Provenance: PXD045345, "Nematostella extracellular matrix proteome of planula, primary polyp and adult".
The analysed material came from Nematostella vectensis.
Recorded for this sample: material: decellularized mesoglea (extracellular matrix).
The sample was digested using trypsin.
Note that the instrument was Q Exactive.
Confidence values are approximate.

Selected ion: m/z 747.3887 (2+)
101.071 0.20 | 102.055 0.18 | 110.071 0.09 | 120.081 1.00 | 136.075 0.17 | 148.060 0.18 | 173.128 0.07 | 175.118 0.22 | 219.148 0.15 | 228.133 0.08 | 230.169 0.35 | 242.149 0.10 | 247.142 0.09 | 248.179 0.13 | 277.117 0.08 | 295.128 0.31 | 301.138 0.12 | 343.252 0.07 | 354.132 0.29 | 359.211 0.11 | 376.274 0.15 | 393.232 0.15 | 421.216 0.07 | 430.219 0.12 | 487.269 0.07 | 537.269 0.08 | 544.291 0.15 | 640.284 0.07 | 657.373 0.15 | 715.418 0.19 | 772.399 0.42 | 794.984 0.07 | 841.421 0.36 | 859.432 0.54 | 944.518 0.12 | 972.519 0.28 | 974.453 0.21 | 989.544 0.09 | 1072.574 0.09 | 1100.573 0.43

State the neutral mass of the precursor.
Mass (neutral) 1492.763 Da, computed as (m/z − 1.00728) × 2.

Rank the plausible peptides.
[TMT6plex]-EQGLDSLQVFE
Assignment confidence: 99%

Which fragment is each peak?
y1 = 148.06, y2 = 295.13, b1 = 359.21, b2 = 487.27, b3 = 544.29, b4 = 657.37, b5 = 772.40, b6 = 859.43, b7 = 972.52, b8 = 1100.57, y2-H2O = 277.12, b6-H2O = 841.42, a7 = 944.52, a8 = 1072.57, int(VF-CO) = 219.15, int(QV) = 228.13, int(LQ) = 242.15, int(VF) = 247.14, immonium Q = 101.07, immonium E = 102.06, immonium F = 120.08, tag ion = 230.17

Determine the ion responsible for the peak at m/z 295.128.
Ion y2 is the peak at m/z 295.128: the last 2 residues (FE), charge 1+.

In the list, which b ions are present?
b1, b2, b3, b4, b5, b6, b7 and b8.

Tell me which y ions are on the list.
y1 and y2.

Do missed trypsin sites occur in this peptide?
No missed sites.